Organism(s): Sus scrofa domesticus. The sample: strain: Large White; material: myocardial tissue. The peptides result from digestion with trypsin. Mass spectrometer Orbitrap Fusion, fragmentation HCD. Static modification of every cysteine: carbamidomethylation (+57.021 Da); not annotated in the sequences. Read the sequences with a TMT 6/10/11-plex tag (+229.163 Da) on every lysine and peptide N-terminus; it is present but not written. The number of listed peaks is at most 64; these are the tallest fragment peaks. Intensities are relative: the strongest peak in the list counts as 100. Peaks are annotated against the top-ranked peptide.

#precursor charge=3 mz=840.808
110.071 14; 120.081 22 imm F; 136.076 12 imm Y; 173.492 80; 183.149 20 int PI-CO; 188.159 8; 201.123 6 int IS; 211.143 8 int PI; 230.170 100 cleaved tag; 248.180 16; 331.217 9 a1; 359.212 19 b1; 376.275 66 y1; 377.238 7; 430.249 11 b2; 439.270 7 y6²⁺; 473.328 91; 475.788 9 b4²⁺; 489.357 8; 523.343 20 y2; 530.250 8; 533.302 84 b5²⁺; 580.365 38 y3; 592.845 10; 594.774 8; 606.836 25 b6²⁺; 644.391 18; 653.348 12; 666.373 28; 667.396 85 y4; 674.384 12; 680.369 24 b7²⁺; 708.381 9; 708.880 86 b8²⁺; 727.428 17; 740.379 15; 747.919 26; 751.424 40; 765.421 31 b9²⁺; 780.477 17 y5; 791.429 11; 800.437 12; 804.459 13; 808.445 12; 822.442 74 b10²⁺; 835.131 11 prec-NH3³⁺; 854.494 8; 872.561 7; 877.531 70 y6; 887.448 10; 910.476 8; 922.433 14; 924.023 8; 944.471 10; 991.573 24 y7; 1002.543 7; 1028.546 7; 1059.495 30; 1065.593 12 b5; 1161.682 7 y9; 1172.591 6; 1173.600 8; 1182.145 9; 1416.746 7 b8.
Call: EAYKDFFGINPISGFK
Estimated probability: 99%
Chemical formula: C112[13C]12H185N22[15N]3O30
Calculated mass: 2519.4033 Da
Share of listed intensity explained: 60%
Observed mass: 2519.402 Da
Residues the ladder does not order: Y3-K4